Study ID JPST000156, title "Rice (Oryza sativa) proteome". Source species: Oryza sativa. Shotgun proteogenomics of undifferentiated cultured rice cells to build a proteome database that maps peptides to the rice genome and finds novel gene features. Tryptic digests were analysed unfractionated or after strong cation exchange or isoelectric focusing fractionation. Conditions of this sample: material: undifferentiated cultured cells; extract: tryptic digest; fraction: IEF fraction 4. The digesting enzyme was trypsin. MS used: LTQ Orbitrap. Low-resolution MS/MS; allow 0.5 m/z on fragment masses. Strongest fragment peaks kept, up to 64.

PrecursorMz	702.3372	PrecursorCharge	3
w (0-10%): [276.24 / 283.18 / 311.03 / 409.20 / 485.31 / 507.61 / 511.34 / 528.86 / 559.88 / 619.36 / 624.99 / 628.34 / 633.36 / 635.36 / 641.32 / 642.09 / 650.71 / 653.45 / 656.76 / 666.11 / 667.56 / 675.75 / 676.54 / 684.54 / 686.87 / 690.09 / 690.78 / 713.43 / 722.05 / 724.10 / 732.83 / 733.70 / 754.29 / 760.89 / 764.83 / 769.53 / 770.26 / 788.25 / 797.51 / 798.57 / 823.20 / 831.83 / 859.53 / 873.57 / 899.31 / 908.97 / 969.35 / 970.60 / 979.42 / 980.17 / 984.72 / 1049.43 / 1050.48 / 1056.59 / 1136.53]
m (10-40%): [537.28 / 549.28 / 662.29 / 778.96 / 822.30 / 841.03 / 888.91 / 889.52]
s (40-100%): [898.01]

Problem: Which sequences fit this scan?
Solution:
* FYNSEIHSASFC(cam)LPSFAK (0.99)

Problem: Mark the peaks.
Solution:
898.01	y16(2+)
549.28	y5
822.30	y7
841.03	y15(2+)
778.96	b13(2+)
662.29	y6
888.91	y16-H2O(2+)
732.83	y13(2+)
770.26	b13-NH3(2+) or b13-H2O(2+)
979.42	y17(2+)
1049.43	b9
311.03	b2
823.20	y7 isotope
797.51	y14(2+)
969.35	y8
1136.53	b10
1056.59	y9
528.86	y9(2+)
641.32	b5
754.29	b6
1050.48	b9 isotope

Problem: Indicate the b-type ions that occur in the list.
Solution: b2, b5, b6, b9, b10 and b13.

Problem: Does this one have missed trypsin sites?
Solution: Zero.

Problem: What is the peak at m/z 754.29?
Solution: At m/z 754.29: b6, corresponding to the first 6 residues (FYNSEI), charge 1+.

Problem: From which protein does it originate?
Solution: Spermidine synthase 1 (SPDSYN1, Q9SMB1), residues 298 to 315.